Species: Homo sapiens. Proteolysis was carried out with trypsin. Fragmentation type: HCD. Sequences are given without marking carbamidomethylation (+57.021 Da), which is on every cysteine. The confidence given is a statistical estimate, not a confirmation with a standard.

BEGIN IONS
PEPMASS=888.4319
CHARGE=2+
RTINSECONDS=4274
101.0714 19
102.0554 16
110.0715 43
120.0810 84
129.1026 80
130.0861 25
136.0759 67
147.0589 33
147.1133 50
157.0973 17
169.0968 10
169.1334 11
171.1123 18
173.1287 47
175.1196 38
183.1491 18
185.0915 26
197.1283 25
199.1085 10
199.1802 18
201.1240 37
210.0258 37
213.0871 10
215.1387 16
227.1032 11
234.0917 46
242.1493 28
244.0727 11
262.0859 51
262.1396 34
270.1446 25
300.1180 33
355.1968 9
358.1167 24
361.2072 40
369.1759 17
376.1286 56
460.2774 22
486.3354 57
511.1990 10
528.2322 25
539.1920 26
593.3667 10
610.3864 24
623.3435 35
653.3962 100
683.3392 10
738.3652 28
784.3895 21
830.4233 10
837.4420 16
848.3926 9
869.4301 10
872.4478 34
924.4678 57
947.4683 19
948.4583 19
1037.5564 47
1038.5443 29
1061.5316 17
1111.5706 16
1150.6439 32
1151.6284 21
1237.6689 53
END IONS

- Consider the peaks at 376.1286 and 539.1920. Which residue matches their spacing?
  Gap of 163.0634 observed, consistent with residue mass 163.0633 for tyrosine (Y).

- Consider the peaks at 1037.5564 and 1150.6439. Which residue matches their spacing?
  The difference is 113.0875, which corresponds to leucine or isoleucine (L/I), residue mass 113.0841.

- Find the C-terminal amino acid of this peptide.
  That is lysine (K).

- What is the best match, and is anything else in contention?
  [+43.0058]-MSNYSLLSVDYVVDK
Confidence in the match: confident

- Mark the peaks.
  129.10 [y_1-18], 130.09 [y_1-17], 136.08 [imm Y], 147.06 [a_1], 147.11 [y_1], 234.09 [a_2], 244.07 [b_2-18], 262.09 [b_2], 262.14 [y_2], 358.12 [b_3-18], 361.21 [y_3], 376.13 [b_3], 460.28 [y_4], 511.20 [a_4], 539.19 [b_4], 623.34 [y_5], 738.37 [y_6], 837.44 [y_7], 924.47 [y_8], 1037.56 [y_9], 1150.64 [y_10], 1237.67 [y_11]